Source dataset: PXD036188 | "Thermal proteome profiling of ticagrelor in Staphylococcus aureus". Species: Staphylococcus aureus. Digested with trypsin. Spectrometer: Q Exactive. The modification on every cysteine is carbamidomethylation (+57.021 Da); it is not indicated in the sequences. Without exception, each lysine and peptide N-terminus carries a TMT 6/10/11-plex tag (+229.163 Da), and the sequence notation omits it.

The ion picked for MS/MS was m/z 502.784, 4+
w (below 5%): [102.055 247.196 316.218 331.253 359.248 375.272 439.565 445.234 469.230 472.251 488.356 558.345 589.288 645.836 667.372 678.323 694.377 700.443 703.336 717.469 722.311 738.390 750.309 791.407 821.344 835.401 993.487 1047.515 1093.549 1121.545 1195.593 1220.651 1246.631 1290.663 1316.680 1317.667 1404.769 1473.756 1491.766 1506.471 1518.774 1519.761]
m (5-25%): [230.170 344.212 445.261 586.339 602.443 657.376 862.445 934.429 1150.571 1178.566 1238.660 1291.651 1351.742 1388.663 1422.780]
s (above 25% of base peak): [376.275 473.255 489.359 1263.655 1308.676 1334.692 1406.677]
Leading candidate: unidentified
Neutral mass: 2007.107 Da